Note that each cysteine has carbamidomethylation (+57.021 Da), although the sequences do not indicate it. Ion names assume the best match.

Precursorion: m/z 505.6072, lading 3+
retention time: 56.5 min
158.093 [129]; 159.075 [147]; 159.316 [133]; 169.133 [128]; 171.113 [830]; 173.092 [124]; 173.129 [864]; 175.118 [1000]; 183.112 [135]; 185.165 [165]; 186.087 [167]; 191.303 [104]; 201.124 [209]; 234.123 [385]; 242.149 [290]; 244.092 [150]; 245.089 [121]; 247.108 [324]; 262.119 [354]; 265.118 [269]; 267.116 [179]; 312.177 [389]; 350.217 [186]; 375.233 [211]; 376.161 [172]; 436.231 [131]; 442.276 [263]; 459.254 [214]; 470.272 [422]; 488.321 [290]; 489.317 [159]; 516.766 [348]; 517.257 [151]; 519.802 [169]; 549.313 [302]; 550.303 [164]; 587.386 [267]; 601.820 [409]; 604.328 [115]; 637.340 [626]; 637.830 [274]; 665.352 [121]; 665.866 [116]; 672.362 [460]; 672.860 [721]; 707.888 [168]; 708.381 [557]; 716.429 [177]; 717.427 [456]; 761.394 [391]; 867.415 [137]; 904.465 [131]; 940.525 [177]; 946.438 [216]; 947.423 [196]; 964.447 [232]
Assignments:
175.118 y1
549.313 y4
761.394 y6
459.254 y7²⁺
516.766 y8²⁺
601.820 y10²⁺
637.340 y11²⁺
672.860 y12²⁺
708.381 y13²⁺
171.113 b2
242.149 b3
158.093 y1-NH3
Plausible peptides:
1. VAAAGIN(deam)RPDVFQR - very high
Mods: deamidation on N7; Precursor error: -0.2 ppm; Species: Cupriavidus metallidurans; Neutral mass: 1513.800 Da; Residues whose order the peaks leave open: G5-I6, P9-D10, V11-Q13

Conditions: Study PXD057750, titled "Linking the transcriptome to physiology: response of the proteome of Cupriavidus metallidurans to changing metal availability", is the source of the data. Source organism: Cupriavidus metallidurans CH34. Sample conditions: medium: Tris-buffered mineral salt medium with sodium gluconate. The digestion used trypsin. Mass spectrometer: Orbitrap Exploris 480. Fragmentation method: HCD.